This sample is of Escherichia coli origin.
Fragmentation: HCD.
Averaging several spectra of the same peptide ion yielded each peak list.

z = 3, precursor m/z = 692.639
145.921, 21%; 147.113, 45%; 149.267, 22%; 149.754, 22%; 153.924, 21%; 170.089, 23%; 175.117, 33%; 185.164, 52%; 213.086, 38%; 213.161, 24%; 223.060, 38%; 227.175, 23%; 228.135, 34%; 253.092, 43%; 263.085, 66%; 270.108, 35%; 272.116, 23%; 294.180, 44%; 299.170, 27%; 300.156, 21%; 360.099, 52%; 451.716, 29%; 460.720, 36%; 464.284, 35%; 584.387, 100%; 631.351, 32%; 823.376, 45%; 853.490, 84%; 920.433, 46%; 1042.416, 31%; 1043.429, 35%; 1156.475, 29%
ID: C[Pyro-carbamidomethyl]FSGIDHIENPDEDGIFK
ID confidence: 90%
Modifications: cyclised carbamidomethylation on C1 | Intensity explained: 41% | Bond coverage: 6 of 17 | Protein match: Cytoplasmic alpha-amylase (amyA, P26612) | Protein's organism: Escherichia coli | Stretches of unproven order: C1-E9, D12-D14, G15-I16
Annotated peaks: y1 = 147.113, y2 = 294.180, y4 = 464.284, y7 = 823.376, y8 = 920.433, y8++ = 460.720, b9 = 1042.416, b10 = 1156.475, y8-H2O++ = 451.716, b3-H2O = 360.099, a2 = 263.085, b9 isotope = 1043.429